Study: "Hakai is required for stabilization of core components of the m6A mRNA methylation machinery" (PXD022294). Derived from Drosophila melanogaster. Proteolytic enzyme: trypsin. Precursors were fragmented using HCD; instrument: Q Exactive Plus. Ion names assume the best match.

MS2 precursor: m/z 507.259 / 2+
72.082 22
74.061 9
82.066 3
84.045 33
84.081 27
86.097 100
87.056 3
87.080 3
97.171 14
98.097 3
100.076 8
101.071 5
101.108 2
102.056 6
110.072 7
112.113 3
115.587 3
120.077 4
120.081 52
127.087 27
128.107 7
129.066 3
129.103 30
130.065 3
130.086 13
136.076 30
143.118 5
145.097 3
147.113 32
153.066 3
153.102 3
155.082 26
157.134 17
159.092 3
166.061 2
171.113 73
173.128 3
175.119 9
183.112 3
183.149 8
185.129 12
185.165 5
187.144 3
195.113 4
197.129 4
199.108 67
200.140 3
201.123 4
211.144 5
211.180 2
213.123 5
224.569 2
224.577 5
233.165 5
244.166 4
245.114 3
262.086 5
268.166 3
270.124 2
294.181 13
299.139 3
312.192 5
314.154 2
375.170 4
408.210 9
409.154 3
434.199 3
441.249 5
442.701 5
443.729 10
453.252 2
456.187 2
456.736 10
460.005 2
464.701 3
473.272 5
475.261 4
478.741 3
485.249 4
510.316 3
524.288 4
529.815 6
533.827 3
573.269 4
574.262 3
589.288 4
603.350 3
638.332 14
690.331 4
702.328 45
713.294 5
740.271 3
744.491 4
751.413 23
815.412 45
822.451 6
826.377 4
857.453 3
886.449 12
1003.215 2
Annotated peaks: 147.11 -> y1 +K, 294.18 -> y2 +F, 441.25 -> y3 +F, 702.33 -> y5 +NM(+15.99), 815.41 -> y6 +L, 408.21 -> y6²⁺, 886.45 -> y7 +A, 443.73 -> y7²⁺, 199.11 -> b2 +(+26.02)-TA, 312.19 -> b3 +L, 573.27 -> b5 +NM(+15.99), 129.10 -> y1-H2O, 130.09 -> y1-NH3, 524.29 -> y4-CH4SO, 638.33 -> y5-CH4SO, 751.41 -> y6-CH4SO, 822.45 -> y7-CH4SO, 100.08 -> a1, 171.11 -> a2, 475.26 -> precursor-CH4SO²⁺, 157.13 -> internal-AL-CO, 185.13 -> internal-AL, 262.09 -> internal-NM(+15.99), 375.17 -> internal-LNM(+15.99), 409.15 -> internal-NM(+15.99)F, 74.06 -> imm. T, 84.08 -> imm. K-NH3, 86.10 -> imm. L/I, 87.06 -> imm. N, 101.11 -> imm. K, 120.08 -> imm. F
Best candidate: (+26.02)-TALNM(+15.99)FFK, leaning
Neutral mass: 1012.503 Da